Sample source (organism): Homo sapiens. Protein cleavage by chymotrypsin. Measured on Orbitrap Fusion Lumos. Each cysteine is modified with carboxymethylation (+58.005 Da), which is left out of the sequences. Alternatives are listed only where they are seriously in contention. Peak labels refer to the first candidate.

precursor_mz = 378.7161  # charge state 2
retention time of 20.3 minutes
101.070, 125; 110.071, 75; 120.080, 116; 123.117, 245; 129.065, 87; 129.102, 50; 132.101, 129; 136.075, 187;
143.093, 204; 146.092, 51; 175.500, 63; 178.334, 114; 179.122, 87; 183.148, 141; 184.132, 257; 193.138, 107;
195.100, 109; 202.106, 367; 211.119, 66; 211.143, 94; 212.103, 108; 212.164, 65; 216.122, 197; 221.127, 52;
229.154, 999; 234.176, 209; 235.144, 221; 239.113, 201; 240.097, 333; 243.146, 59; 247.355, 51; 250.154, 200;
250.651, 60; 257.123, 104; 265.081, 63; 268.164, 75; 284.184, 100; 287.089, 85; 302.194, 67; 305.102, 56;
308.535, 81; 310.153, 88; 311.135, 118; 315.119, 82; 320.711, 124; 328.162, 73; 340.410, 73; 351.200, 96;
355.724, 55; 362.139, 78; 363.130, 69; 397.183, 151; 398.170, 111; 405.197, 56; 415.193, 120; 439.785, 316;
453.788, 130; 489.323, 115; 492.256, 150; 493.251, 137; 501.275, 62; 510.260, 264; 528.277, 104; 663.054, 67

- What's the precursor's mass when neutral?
  755.418 Da, found by subtracting 1.00728 from the m/z and multiplying the difference by 2.

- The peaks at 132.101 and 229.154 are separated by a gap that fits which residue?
  The peaks are 97.053 apart, matching proline (P) with residue mass 97.053.

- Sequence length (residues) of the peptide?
  7 amino acid residues.

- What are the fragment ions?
  m/z 132.101: y1 +L
m/z 229.154: y2 +P
m/z 257.123: b2 +QQ
m/z 328.162: b3 +A
m/z 415.193: b4 +S
m/z 528.277: b5 +L
m/z 211.143: y2-H2O
m/z 239.113: b2-H2O
m/z 240.097: b2-NH3
m/z 310.153: b3-H2O
m/z 311.135: b3-NH3
m/z 397.183: b4-H2O
m/z 398.170: b4-NH3
m/z 510.260: b5-H2O
m/z 101.070: a1

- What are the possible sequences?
  QQASLPL
ID confidence: 99%

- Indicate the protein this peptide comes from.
  Chymotrypsinogen A (P00766, Bos taurus), residues 156 to 162.

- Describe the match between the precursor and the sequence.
  With a calculated m/z of 378.7162, the error comes to -0.1 ppm.

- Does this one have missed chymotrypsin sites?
  Missed sites: 0.

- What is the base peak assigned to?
  That's y2 at m/z 229.154, in other words the last 2 residues (PL), charge 1+.